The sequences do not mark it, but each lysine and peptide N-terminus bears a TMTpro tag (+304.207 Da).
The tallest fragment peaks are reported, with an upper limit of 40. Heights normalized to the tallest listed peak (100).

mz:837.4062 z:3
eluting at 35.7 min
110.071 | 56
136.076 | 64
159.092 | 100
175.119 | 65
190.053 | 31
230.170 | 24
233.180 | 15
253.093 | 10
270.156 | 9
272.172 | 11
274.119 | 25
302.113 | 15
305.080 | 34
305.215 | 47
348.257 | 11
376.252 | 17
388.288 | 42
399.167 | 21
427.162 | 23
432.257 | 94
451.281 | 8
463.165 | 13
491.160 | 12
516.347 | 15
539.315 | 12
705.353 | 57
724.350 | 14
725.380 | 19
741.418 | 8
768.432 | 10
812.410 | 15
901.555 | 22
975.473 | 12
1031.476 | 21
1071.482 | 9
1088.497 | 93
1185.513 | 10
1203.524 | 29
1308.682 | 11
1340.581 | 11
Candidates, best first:
#1 AYADSYYYEDGGM[Oxidation]KPR [very likely]
Mods: oxidation on M13
Chemical formula: C100[13C]14H166N22[15N]4O35S
Matched intensity: 27%
Bond coverage: 7 of 15
Source protein: Coiled-coil domain-containing protein 50 (CCDC50, Q8IVM0)
Organism: Homo sapiens
Precursor neutral mass: 2509.197 Da
Residues whose order the peaks leave open: A3-D4, Y7-K14
Annotation:
110.071 | 56 [unassigned]
136.076 | 64 [Y immonium]
159.092 | 100 [unassigned]
175.119 | 65 [y(1)+]
190.053 | 31 [unassigned]
230.170 | 24 [unassigned]
233.180 | 15 [unassigned]
253.093 | 10 [unassigned]
270.156 | 9 [unassigned]
272.172 | 11 [y(2)+]
274.119 | 25 [unassigned]
302.113 | 15 [unassigned]
305.080 | 34 [unassigned]
305.215 | 47 [tag ion]
348.257 | 11 [a(1)+]
376.252 | 17 [b(1)+]
388.288 | 42 [unassigned]
399.167 | 21 [unassigned]
427.162 | 23 [unassigned]
432.257 | 94 [unassigned]
451.281 | 8 [unassigned]
463.165 | 13 [unassigned]
491.160 | 12 [unassigned]
516.347 | 15 [unassigned]
539.315 | 12 [b(2)+]
705.353 | 57 [unassigned]
724.350 | 14 [unassigned]
725.380 | 19 [b(4)+]
741.418 | 8 [unassigned]
768.432 | 10 [unassigned]
812.410 | 15 [b(5)+]
901.555 | 22 [y(6)-CH4SO+]
975.473 | 12 [b(6)+]
1031.476 | 21 [unassigned]
1071.482 | 9 [unassigned]
1088.497 | 93 [unassigned]
1185.513 | 10 [unassigned]
1203.524 | 29 [unassigned]
1308.682 | 11 [y(9)-CH4SO+]
1340.581 | 11 [unassigned]

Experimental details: This sample is of Homo sapiens origin. Recorded for this sample: strain: LNCaP; material: nuclear lysate. The sample was digested using trypsin. Precursors were fragmented using HCD; instrument: Orbitrap Exploris 480.